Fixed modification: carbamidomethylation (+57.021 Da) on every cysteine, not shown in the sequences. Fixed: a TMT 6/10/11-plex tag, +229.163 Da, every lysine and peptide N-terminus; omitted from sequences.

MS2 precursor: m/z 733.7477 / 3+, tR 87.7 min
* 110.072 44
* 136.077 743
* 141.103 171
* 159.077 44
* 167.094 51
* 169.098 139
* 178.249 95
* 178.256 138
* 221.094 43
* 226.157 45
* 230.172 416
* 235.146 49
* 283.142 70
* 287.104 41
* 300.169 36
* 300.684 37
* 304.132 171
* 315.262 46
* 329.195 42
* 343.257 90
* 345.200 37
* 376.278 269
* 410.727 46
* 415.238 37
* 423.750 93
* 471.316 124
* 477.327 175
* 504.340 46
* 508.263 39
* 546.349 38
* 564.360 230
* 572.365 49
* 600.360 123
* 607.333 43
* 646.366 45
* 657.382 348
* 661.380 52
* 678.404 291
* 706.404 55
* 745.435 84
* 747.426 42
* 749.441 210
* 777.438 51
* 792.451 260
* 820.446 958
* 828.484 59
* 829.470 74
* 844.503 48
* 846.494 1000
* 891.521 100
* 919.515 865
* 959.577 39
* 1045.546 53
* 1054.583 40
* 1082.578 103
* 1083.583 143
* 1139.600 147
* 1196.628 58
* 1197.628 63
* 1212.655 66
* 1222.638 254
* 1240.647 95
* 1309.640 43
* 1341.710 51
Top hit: IQEGYVYGTLPANSTK, secure
Elemental formula: C94[13C]8H161N21[15N]2O30; Monoisotopic mass: 2198.1989 Da; Taxon: Desulfitobacterium hafniense; Stretches of unproven order: none
Ions assigned: 136.077: immonium Y | 141.103: internal-PA-CO | 159.077: internal-GT | 169.098: internal-PA | 221.094: internal-GY | 230.172: intact tag | 283.142: internal-PAN | 315.262: a1+ | 343.257: b1+ | 376.278: y1+ | 415.238: y6-NH3++ | 423.750: y6++ | 471.316: b2+ | 477.327: y2+ | 546.349: y3-H2O+ | 564.360: y3+ | 572.365: a3+ | 600.360: b3+ | 657.382: b4+ | 661.380: y4-NH3+ | 678.404: y4+ | 749.441: y5+ | 792.451: a5+ | 820.446: b5+ | 828.484: y6-H2O+ | 829.470: y6-NH3+ | 846.494: y6+ | 891.521: a6+ | 919.515: b6+ | 959.577: y7+ | 1054.583: a7+ | 1082.578: b7+ | 1139.600: b8+ | 1212.655: a9+ | 1222.638: b9-H2O+ | 1240.647: b9+

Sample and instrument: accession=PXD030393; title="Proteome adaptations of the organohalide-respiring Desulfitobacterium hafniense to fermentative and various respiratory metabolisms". Taxonomy: Desulfitobacterium hafniense DCB-2. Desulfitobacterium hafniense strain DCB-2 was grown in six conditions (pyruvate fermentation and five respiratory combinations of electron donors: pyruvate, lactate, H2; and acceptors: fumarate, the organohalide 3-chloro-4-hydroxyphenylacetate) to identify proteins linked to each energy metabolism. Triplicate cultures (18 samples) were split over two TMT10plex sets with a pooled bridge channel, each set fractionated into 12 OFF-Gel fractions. Experimental condition: strain: DCB-2; material: cells; extract: OFF-Gel peptide fraction; fraction: 04. Proteolysis: trypsin. Measured on Orbitrap Fusion Lumos (HCD).